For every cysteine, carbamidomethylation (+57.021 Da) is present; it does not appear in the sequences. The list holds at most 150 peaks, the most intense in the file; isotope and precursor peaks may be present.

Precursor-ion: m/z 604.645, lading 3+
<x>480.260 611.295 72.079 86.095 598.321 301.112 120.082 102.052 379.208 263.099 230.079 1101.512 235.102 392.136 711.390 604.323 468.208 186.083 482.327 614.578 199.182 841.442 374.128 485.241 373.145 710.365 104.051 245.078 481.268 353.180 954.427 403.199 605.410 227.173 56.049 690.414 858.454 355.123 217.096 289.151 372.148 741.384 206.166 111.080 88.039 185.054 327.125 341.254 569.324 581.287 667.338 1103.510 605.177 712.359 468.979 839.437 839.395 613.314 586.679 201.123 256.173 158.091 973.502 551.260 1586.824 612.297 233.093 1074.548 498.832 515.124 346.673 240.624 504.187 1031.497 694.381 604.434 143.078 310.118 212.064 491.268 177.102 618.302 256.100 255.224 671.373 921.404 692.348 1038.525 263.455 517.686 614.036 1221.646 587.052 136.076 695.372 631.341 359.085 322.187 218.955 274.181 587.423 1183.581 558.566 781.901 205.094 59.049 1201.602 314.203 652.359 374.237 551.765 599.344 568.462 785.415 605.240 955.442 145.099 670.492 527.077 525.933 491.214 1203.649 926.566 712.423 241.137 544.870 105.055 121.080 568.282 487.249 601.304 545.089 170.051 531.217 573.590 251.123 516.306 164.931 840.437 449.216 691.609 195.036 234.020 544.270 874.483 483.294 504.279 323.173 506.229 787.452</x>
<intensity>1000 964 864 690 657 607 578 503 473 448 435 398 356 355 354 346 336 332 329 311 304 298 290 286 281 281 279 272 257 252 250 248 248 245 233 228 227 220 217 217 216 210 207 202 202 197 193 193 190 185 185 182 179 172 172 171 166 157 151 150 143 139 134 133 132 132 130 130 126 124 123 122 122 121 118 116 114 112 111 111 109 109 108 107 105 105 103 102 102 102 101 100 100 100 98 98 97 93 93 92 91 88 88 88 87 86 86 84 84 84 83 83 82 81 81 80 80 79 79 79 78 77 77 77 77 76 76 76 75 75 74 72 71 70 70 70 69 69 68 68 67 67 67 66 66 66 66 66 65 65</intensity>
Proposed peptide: DNAALLIFDEVMTGFR
Conf.: high
Modified residues: none | Molecular formula: C81H126N20O25S | Calculated mass: 1810.8924 Da | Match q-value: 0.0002 | Stretches of unproven order: D1-N2, F15-R16
Labelled peaks: 72.079 = immonium V | 86.095 = immonium L/I | 88.039 = a1 | 104.051 = immonium M | 120.082 = immonium F | 158.091 = y1-NH3 | 199.182 = internal-LL-CO | 212.064 = b2-H2O | 227.173 = internal-LL | 230.079 = b2 | 233.093 = internal-MT | 245.078 = internal-DE | 301.112 = b3 | 322.187 = y2 | 355.123 = b4-NH3 | 372.148 = b4 | 379.208 = y3 | 468.208 = b5-NH3 | 480.260 = y4 | 485.241 = b5 | 491.214 = internal-FDEV | 551.260 = y9++ | 551.765 = y9++ M+1 | 581.287 = b6-NH3 | 598.321 = b6 | 611.295 = y5 | 612.297 = y5 M+1 | 692.348 = y6-H2O | 694.381 = b7-NH3 | 710.365 = y6 | 711.390 = b7 | 712.359 = y12-NH3++ | 839.395 = y7 | 841.442 = b8-NH3 | 954.427 = y8 | 973.502 = b9 | 1101.512 = y9 | 1183.581 = b11-H2O | 1201.602 = b11

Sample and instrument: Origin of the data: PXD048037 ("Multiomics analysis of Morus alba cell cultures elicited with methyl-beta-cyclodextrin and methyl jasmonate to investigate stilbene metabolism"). Organism: Morus alba. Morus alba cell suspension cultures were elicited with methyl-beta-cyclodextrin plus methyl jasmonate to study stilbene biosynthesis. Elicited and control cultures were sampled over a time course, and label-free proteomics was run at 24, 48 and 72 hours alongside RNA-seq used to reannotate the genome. Experimental condition: material: suspension culture cells; extract: total protein, phenol extraction, tryptic digest; time: 72 h. Proteins were subjected to digestion with trypsin. For these measurements the instrument was 6550 iFunnel Q-TOF LC/MS and fragmentation was done by CID.